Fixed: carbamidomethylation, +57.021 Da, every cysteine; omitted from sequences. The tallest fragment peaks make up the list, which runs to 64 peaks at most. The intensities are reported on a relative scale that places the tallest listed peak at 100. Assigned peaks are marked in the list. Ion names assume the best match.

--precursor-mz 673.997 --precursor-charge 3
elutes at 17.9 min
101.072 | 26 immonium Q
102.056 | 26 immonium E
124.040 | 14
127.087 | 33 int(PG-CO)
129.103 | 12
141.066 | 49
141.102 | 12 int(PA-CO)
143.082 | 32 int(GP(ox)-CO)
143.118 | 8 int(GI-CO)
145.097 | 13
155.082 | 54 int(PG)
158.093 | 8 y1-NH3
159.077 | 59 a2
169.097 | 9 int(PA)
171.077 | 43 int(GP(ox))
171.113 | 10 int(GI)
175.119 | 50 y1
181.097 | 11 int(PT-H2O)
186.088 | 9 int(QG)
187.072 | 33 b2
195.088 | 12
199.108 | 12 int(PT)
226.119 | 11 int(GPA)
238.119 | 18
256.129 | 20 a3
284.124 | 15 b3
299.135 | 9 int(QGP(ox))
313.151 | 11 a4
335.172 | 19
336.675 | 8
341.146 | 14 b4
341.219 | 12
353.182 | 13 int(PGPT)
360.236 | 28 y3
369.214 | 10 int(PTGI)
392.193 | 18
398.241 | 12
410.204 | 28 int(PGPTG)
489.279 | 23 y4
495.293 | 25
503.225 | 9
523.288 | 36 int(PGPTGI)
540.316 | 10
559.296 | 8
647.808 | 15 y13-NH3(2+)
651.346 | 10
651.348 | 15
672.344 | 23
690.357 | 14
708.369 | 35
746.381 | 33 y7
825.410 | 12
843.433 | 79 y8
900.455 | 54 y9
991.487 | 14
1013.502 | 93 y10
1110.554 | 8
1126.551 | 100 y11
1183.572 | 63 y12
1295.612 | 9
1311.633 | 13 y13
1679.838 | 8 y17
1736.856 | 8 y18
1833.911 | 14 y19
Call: GEPGPTGIQGP(ox)P(ox)GPAGEEGKR
How sure: 75%
Other candidates: something else, 25%
Observed mass: 2018.969 Da

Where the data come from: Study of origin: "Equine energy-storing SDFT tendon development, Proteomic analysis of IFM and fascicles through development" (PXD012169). The sample was obtained from Equus caballus. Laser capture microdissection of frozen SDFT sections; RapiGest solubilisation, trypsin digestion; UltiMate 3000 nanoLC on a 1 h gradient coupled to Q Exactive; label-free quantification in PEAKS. The sample: material: superficial digital flexor tendon fascicles; time: 1-2 years. The enzyme used for digestion was trypsin. MS instrument: Q Exactive.